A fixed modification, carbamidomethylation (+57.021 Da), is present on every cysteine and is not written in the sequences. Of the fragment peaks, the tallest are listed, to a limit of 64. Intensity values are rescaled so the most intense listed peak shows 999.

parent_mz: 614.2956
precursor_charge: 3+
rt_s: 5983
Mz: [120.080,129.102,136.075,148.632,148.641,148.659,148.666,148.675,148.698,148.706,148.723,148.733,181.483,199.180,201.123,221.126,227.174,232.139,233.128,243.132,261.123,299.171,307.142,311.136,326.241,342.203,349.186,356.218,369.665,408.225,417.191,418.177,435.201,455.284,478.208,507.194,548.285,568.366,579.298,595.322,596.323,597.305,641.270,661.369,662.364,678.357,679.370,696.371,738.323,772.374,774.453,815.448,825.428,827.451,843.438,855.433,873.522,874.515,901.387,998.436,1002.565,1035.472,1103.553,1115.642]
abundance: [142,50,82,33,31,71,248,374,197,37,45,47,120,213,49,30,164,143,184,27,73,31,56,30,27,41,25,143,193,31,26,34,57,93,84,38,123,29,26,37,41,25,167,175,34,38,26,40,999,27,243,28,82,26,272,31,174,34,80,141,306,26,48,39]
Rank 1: GKYFVTFPYPYMN(+0.98)GR, probability 90%
Modified residues: deamidation on N13
Elemental formula: C89H121N19O22S
Calculated monoisotopic mass: 1839.8654 Da
Mass error: -0.2 ppm
Matched intensity: 39%
Species: Homo sapiens
Precursor neutral mass: 1839.865 Da
Annotated peaks: imm F (120.080), imm Y (136.075), y2 (232.139), b3 (349.186), y6²⁺ (369.665), y4 (478.208), b5 (595.322), y5 (641.270), b6-H2O (678.357), b6 (696.371), y6 (738.323), a7 (815.448), b7-H2O (825.428), b7 (843.438), y7 (901.387), y8 (998.436), b9 (1103.553)

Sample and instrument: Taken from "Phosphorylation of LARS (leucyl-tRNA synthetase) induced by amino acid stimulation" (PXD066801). Sample source (organism): Homo sapiens. Sample details: strain: HEK293T; material: cells; genotype: overexpression of FLAG-tagged LARS; extract: anti-FLAG affinity purification, in-gel digest of LARS band. Peptides were produced with trypsin as the protease. Source instrument: Orbitrap Eclipse.